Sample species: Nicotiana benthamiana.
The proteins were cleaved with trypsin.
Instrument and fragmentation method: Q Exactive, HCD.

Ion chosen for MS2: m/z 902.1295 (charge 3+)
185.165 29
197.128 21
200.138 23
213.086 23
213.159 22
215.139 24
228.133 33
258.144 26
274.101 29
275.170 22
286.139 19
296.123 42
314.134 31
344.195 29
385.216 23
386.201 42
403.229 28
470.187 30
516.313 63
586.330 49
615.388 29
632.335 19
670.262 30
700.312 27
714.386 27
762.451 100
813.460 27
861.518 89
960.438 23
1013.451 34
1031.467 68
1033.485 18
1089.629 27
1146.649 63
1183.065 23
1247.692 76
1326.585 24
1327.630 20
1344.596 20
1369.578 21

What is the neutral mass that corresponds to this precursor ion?
2703.367 Da, the result of (m/z minus 1.00728) times 3.

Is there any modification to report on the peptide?
No modifications to list.

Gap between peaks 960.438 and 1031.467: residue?
The observed gap, 71.029, agrees with the residue mass of alanine (A), 71.037.

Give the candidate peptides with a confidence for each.
  ITFPGEADEAPDTITGDIVFVLQQK (prob. 99%)

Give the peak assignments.
275.170: y(2)
403.229: y(3)
516.313: y(4)
615.388: y(5)
762.451: y(6)
861.518: y(7)
1089.629: y(9)
1146.649: y(10)
1247.692: y(11)
215.139: b(2)
960.438: b(9)
1031.467: b(10)
1344.596: b(13)
258.144: y(2)-NH3
385.216: y(3)-H2O
386.201: y(3)-NH3
197.128: b(2)-H2O
344.195: b(3)-H2O
1013.451: b(10)-H2O
1326.585: b(13)-H2O
185.165: internal IV-CO
213.086: internal PD
213.159: internal IV
274.101: internal TGD
286.139: internal GDI
296.123: internal PDT-H2O
314.134: internal PDT
470.187: internal PGEAD

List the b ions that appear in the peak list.
b2, b9, b10 and b13.

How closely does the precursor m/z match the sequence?
m/z (calc) = 902.1287; error = +0.9 ppm.

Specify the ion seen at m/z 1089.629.
The signal at m/z 1089.629 is annotated y(9): the last 9 residues (DIVFVLQQK), charge 1+.

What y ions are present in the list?
y2, y3, y4, y5, y6, y7, y9, y10 and y11.